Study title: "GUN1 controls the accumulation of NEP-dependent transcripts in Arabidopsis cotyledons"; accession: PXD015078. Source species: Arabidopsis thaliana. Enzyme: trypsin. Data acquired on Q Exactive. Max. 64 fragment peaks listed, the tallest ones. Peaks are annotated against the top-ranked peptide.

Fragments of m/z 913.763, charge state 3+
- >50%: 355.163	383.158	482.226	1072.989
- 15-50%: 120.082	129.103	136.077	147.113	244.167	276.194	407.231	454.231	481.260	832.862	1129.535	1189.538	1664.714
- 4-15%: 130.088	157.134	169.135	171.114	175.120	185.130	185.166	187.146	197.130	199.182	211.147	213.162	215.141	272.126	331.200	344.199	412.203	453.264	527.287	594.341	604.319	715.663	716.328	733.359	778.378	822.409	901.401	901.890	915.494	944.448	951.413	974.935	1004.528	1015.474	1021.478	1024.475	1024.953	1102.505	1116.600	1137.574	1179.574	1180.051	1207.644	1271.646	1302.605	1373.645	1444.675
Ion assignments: {"147.11": "y1", "244.17": "y2", "331.20": "y3", "604.32": "y5", "733.36": "y6", "1021.48": "y8", "1664.71": "y13", "832.86": "y13²⁺", "901.40": "y14²⁺", "974.94": "y15²⁺", "1024.48": "y16²⁺", "1072.99": "y17²⁺", "1129.54": "y18²⁺", "383.16": "b4", "482.23": "b5", "129.10": "y1-H2O", "130.09": "y1-NH3", "716.33": "y6-NH3", "1015.47": "y16-H2O²⁺", "355.16": "a4", "454.23": "a5", "169.14": "internal PV-CO", "185.17": "internal VL-CO", "197.13": "internal PV", "211.15": "internal LP", "213.16": "internal VL", "272.13": "internal GDV", "344.20": "internal PVF", "481.26": "internal PVFH", "120.08": "imm. F"}
Assignment: [Gln->pyro-Glu]-QGDVVLPVFHPQC[Carbamidomethyl]EEC[Carbamidomethyl]KEC[Carbamidomethyl]ISPK, 99%
Modifications: cyclisation to pyroglutamate on the N-terminus, carbamidomethylation on C13, carbamidomethylation on C16 and carbamidomethylation on C19
Backbone bonds with an ion: 13 of 22
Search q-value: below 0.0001
Neutral mass: 2738.267 Da